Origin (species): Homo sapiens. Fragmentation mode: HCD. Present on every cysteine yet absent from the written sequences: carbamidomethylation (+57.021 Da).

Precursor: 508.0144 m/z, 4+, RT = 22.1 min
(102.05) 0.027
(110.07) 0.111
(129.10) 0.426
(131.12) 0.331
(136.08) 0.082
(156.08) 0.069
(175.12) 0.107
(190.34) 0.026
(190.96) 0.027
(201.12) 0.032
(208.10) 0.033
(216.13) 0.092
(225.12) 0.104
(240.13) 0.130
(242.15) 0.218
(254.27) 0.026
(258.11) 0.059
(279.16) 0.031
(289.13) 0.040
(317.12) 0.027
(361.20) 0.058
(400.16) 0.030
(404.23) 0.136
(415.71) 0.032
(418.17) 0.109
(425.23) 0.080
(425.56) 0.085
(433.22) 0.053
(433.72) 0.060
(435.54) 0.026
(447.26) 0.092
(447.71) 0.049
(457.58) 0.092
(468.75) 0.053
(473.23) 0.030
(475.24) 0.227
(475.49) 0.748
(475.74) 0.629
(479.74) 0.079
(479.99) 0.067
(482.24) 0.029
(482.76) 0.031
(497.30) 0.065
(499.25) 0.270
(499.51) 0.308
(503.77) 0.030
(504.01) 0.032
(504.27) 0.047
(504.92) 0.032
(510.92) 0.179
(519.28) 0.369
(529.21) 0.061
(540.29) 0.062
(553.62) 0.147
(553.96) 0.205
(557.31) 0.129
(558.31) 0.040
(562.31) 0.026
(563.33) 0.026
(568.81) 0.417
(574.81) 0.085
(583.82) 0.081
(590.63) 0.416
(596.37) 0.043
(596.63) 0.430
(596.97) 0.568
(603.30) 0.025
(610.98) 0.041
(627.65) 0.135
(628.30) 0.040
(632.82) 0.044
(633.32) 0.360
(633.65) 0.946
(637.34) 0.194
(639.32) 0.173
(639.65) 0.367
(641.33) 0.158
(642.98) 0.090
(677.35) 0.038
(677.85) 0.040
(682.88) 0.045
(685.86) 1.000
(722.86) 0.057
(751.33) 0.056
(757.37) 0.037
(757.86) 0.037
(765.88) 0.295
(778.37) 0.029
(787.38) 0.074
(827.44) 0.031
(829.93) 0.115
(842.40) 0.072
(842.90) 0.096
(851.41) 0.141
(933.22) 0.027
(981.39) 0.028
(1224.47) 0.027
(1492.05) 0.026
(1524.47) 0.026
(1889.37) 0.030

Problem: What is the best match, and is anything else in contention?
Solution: LQEKCPHVTEHIPRER
Posterior probability: 0.99

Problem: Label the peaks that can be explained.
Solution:
imm. E 102.05
imm. H 110.07
y1+ 175.12
b2-NH3+ 225.12
b2+ 242.15
y4++ 279.16
int. EKC-H2O 400.16
y6++ 404.23
int. EKC 418.17
y10+++ 425.23
y10+++ 13C 425.56
y11+++ 457.58
y7++ 468.75
y15++++ 479.74
y15++++ 13C 479.99
y12+++ 510.92
y8++ 519.28
y13+++ 553.62
y13+++ 13C 553.96
y4+ 557.31
y9++ 568.81
y14+++ 596.63
y14+++ 13C 596.97
y10++ 637.34
y15+++ 639.32
y15+++ 13C 639.65
y11-NH3++ 677.35
y11-NH3++ 13C 677.85
y11++ 685.86
y12-NH3++ 757.37
y12++ 765.88
y13++ 829.93